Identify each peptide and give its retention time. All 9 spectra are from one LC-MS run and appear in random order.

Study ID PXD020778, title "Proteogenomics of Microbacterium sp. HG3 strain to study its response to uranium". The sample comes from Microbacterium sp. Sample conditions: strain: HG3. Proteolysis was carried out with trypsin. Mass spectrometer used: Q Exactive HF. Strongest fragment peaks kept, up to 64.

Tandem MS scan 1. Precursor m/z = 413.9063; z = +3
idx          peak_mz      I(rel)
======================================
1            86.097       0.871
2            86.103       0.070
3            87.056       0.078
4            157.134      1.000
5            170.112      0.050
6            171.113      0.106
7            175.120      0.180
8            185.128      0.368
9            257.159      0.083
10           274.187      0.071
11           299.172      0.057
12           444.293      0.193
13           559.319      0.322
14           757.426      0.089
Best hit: AIALNPTDGIVR
Estimated confidence: very strong
Peak annotations: 175.120 [y1], 274.187 [y2], 444.293 [y4], 559.319 [y5], 757.426 [y7], 185.128 [b2], 257.159 [y2-NH3], 157.134 [a2], 171.113 [internal-GI], 299.172 [internal-ALN], 86.097 [imm. L/I], 87.056 [imm. N]
RT (min): 57.1

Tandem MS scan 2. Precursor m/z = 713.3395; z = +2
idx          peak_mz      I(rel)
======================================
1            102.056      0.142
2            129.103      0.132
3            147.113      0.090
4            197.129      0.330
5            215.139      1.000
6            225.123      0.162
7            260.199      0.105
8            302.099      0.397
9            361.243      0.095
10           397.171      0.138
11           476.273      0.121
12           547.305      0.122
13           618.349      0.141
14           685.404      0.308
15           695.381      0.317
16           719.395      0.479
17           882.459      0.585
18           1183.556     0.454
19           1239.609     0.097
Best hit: ELDGEYTAADTLK
Estimated confidence: very strong
Peak annotations: 147.113 [y1], 260.199 [y2], 361.243 [y3], 476.273 [y4], 547.305 [y5], 618.349 [y6], 719.395 [y7], 882.459 [y8], 1183.556 [y11], 129.103 [y1-H2O], 225.123 [b2-H2O], 397.171 [b4-H2O], 102.056 [a1], 215.139 [a2], 302.099 [internal-DGE]
RT (min): 45.0

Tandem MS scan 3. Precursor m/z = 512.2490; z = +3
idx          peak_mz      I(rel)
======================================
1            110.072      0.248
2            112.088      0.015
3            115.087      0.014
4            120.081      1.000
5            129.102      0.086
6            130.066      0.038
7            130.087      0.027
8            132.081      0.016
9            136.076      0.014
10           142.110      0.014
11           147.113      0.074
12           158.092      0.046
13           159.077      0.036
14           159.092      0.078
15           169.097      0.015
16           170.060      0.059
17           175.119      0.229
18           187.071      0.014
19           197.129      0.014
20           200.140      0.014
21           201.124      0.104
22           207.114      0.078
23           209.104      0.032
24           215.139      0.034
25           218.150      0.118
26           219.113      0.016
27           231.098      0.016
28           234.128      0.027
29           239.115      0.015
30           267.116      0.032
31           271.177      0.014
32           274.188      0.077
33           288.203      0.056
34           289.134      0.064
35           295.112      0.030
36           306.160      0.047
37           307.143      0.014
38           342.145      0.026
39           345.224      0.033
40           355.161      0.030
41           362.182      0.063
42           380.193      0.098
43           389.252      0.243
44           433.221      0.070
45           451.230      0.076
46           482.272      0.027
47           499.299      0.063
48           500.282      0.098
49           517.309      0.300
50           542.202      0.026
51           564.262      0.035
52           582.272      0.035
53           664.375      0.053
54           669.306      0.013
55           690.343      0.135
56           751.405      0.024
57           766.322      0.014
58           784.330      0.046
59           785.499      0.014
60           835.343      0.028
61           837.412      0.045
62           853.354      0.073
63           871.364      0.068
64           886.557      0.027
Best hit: EIHAMSDSFQTLR
Estimated confidence: very strong
Peak annotations: 175.119 [y1], 288.203 [y2], 389.252 [y3], 517.309 [y4], 664.375 [y5], 751.405 [y6], 380.193 [b3], 451.230 [b4], 582.272 [b5], 669.306 [b6], 784.330 [b7], 871.364 [b8], 158.092 [y1-NH3], 271.177 [y2-NH3], 499.299 [y4-H2O], 500.282 [y4-NH3], 362.182 [b3-H2O], 433.221 [b4-H2O], 564.262 [b5-H2O], 766.322 [b7-H2O], 853.354 [b8-H2O], 215.139 [a2], 209.104 [internal-HA], 110.072 [imm. H], 112.088 [imm. R-NH3], 120.081 [imm. F]
RT (min): 44.3

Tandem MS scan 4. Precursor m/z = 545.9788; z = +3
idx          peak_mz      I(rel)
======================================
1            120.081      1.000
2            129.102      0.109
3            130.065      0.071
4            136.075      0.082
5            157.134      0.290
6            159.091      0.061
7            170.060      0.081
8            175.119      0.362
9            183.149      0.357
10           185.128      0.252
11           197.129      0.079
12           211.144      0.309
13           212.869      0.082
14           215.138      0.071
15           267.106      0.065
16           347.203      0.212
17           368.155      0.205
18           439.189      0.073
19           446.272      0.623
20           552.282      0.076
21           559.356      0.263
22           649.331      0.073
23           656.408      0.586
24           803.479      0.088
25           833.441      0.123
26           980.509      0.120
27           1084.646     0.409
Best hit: IATEHPLAFPLVATR
Estimated confidence: very strong
Peak annotations: 175.119 [y1], 347.203 [y3], 446.272 [y4], 559.356 [y5], 656.408 [y6], 803.479 [y7], 1084.646 [y10], 185.128 [b2], 552.282 [b5], 649.331 [b6], 833.441 [b8], 980.509 [b9], 157.134 [a2], 183.149 [internal-PL-CO], 211.144 [internal-PL], 267.106 [internal-EH], 368.155 [internal-TEH], 120.081 [imm. F]
RT (min): 64.1

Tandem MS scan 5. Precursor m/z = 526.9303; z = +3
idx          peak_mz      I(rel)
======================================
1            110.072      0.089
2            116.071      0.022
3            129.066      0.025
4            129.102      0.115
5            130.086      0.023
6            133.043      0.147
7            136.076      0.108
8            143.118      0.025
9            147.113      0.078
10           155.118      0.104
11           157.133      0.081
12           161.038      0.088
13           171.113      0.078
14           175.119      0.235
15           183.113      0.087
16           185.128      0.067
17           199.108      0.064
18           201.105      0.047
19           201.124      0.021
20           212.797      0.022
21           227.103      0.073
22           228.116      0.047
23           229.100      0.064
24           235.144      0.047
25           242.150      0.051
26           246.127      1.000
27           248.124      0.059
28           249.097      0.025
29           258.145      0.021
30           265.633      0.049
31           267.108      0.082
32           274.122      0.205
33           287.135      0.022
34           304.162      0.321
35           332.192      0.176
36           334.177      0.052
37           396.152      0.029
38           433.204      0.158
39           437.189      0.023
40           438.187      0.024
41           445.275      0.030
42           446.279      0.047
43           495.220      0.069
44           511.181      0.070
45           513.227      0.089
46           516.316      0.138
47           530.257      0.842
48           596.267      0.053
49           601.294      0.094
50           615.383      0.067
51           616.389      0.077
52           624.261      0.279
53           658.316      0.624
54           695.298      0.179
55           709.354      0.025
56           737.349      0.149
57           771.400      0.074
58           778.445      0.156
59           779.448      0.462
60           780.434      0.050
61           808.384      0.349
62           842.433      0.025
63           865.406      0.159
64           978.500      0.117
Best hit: LDEHEIALGAPEER
Estimated confidence: very strong
Peak annotations: 175.119 [y1], 304.162 [y2], 433.204 [y3], 530.257 [y4], 265.633 [y4 2+], 601.294 [y5], 658.316 [y6], 771.400 [y7], 842.433 [y8], 495.220 [b4], 624.261 [b5], 737.349 [b6], 808.384 [b7], 287.135 [y2-NH3], 513.227 [y4-NH3], 201.124 [a2], 596.267 [a5], 709.354 [a6], 129.066 [internal-GA], 143.118 [internal-LG-CO], 157.133 [internal-IA-CO], 171.113 [internal-LG], 185.128 [internal-IA], 199.108 [internal-PE-CO], 227.103 [internal-PE], 242.150 [internal-ALG], 249.097 [internal-EH-H2O], 267.108 [internal-EH], 396.152 [internal-EHE], 511.181 [internal-DEHE], 110.072 [imm. H]
Another precursor seems to contribute: C[+57.0215]IYVAIGQK/2 at m/z 526.28, with 147.113 [y1], 274.122 [b2], 332.192 [y3], 445.275 [y4], 516.316 [y5], 615.383 [y6], 778.445 [y7]
RT (min): 40.3

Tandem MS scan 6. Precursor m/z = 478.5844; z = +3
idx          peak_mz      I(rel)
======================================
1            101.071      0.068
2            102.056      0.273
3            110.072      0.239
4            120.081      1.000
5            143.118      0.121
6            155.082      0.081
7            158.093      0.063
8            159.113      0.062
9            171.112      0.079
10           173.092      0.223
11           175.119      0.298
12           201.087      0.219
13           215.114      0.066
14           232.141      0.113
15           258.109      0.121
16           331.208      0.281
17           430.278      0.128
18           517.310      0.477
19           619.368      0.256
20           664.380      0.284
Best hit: AEGLAQEAFSVVGR
Estimated confidence: very strong
Peak annotations: 175.119 [y1], 232.141 [y2], 331.208 [y3], 430.278 [y4], 517.310 [y5], 664.380 [y6], 201.087 [b2], 258.109 [b3], 158.093 [y1-NH3], 215.114 [y2-NH3], 173.092 [a2], 143.118 [internal-GL-CO], 171.112 [internal-GL], 101.071 [imm. Q], 102.056 [imm. E], 120.081 [imm. F]
RT (min): 77.3

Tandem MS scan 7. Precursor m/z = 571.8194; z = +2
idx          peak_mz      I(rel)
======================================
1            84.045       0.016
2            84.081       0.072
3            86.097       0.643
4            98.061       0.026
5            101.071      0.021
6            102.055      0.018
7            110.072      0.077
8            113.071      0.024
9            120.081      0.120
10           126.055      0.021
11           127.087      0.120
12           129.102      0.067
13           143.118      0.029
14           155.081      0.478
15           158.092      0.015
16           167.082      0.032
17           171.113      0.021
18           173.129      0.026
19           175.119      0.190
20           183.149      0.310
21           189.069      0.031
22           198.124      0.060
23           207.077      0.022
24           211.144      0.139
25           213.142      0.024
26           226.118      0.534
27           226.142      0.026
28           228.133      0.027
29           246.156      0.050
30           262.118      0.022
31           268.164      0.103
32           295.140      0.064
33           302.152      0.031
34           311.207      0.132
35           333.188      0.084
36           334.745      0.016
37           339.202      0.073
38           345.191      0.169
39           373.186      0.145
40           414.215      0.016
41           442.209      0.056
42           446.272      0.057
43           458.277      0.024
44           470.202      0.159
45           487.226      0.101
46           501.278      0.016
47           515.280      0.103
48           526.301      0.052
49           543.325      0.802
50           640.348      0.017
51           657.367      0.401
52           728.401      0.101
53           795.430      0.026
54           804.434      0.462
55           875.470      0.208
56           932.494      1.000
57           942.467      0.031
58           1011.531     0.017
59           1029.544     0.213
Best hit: LPGAFNPLSAR
Estimated confidence: very strong
Peak annotations: 175.119 [y1], 246.156 [y2], 333.188 [y3], 446.272 [y4], 543.325 [y5], 657.367 [y6], 804.434 [y7], 875.470 [y8], 932.494 [y9], 1029.544 [y10], 515.280 [y10 2+], 211.144 [b2], 268.164 [b3], 339.202 [b4], 158.092 [y1-NH3], 526.301 [y5-NH3], 1011.531 [y10-H2O], 183.149 [a2], 311.207 [a4], 127.087 [internal-PG-CO], 155.081 [internal-PG], 226.118 [internal-PGA], 262.118 [internal-FN], 373.186 [internal-PGAF], 487.226 [internal-PGAFN], 86.097 [imm. L/I], 120.081 [imm. F]
RT (min): 61.8

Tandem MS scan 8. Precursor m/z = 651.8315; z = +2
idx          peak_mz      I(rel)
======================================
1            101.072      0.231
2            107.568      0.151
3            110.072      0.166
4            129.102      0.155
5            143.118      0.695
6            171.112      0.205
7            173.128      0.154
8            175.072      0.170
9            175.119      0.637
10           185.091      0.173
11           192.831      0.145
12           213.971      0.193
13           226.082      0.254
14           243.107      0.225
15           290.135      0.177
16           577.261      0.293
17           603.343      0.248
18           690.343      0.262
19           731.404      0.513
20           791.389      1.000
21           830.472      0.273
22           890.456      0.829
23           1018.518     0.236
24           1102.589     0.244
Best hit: GLNGAVTLSDEAR
Estimated confidence: strong
Peak annotations: 175.119 [y1], 577.261 [y5], 690.343 [y6], 791.389 [y7], 890.456 [y8], 1018.518 [y10], 171.112 [b2], 143.118 [a2], 243.107 [internal-NGA]
RT (min): 38.3

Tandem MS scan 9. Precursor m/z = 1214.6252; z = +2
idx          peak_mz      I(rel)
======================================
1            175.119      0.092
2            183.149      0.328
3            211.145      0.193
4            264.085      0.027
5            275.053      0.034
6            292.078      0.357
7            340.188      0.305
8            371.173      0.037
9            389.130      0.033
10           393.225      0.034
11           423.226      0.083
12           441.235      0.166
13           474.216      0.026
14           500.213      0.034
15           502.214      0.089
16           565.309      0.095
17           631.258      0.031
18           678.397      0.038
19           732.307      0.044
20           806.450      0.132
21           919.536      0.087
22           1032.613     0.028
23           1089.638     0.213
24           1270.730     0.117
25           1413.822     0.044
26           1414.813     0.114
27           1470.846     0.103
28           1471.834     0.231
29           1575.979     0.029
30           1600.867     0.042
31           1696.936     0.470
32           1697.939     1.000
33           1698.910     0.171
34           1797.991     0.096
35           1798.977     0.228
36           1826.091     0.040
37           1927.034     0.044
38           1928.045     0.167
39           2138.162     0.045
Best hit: MC[+57.0215]PIETPEGPNIGLIGALATFAR
Estimated confidence: very strong
Peak annotations: 175.119 [y1], 393.225 [y3], 565.309 [y5], 678.397 [y6], 806.450 [y8], 919.536 [y9], 1032.613 [y10], 1089.638 [y11], 1413.822 [y14], 1470.846 [y15], 1696.936 [y17], 1797.991 [y18], 1927.034 [y19], 292.078 [b2], 389.130 [b3], 502.214 [b4], 631.258 [b5], 732.307 [b6], 264.085 [a2], 340.188 [internal-PIE], 371.173 [internal-C[+57.0215]PI], 441.235 [internal-PIET]
RT (min): 122.0